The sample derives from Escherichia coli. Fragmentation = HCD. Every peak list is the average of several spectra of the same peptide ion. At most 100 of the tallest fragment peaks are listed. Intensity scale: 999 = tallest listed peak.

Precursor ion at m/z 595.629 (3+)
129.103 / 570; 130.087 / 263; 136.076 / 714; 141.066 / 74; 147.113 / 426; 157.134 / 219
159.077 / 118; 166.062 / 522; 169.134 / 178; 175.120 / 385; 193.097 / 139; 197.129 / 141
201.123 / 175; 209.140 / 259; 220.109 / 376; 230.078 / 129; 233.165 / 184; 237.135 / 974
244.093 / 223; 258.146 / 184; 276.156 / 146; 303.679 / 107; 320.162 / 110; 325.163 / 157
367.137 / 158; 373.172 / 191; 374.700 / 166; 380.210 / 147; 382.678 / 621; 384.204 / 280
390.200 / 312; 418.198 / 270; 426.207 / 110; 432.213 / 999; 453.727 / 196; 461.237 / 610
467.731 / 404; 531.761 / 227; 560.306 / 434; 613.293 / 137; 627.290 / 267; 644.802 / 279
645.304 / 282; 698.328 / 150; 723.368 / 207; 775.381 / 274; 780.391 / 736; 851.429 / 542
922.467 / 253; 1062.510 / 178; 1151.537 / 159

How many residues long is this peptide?
16 residues long.

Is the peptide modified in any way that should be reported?
No, nothing to report.

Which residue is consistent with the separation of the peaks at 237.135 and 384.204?
Taking the difference yields 147.069, in agreement with phenylalanine (F), residue mass 147.068.

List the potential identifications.
VHFIHNDAAGYVANEK
Conf.: 99%

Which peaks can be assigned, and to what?
mz,ion
129.103,y_1-H2O
130.087,y_1-NH3
136.076,imm Y
147.113,y_1
209.140,a_2
230.078,internal ND
237.135,b_2
244.093,internal NE
258.146,y_2-H2O
276.156,y_2
320.162,internal GYV
367.137,internal HND
373.172,y_3-NH3
374.700,b_6++
384.204,b_3
390.200,y_3
432.213,b_7++
461.237,y_4
467.731,b_8++
531.761,b_10++
560.306,y_5
613.293,b_11++
644.802,y_12++
645.304,y_12++ iso1
723.368,y_6
780.391,y_7
851.429,y_8
922.467,y_9
1062.510,b_10
1151.537,y_11

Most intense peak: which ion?
m/z 432.213 is due to b_7++, that is, the first 7 residues (VHFIHND), charge 2+.

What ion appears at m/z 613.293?
m/z 613.293 is assigned as b_11++, that is, the first 11 residues (VHFIHNDAAGY), charge 2+.